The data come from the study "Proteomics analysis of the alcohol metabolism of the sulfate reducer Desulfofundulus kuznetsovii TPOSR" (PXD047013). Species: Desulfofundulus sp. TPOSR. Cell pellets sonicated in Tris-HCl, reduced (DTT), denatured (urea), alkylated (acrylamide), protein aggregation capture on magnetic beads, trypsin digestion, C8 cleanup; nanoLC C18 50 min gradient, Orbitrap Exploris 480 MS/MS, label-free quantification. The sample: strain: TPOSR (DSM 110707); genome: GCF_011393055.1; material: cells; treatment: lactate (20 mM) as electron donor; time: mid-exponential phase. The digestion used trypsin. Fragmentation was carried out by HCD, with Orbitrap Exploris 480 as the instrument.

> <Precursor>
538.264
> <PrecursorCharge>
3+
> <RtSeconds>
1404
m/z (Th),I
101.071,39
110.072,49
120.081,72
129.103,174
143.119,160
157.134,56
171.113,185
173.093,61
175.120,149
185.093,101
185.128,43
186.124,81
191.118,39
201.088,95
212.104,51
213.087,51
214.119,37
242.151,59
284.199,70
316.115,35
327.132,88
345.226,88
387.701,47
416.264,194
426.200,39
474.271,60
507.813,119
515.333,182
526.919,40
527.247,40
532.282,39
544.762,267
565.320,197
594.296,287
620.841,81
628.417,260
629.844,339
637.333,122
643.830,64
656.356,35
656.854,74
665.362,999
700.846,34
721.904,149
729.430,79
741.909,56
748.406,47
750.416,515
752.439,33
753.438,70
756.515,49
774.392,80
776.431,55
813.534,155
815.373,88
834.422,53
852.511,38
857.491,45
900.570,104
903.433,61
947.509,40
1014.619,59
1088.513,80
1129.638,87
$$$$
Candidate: DPNVVGQEHYEVAR
Confidence: very high
Matched intensity: 24%; Bonds covered: 10 of 13; Protein match: ATP synthase subunit beta (atpD, A0A1M6HP77); Position in protein: 348-361; Observed mass: 1611.770 Da; Residues the ladder does not order: D1-P2, G6-Q7, V12-A13
Identified fragments:
m/z 101.071: imm(Q)
m/z 110.072: imm(H)
m/z 175.120: y1
m/z 185.093: a2
m/z 213.087: b2
m/z 327.132: b3
m/z 345.226: y3
m/z 387.701: y6++
m/z 426.200: b4
m/z 474.271: y4
m/z 544.762: y9++
m/z 594.296: y10++
m/z 637.333: y5
m/z 643.830: y11++
m/z 700.846: y12++
m/z 774.392: y6
m/z 903.433: y7
m/z 1088.513: y9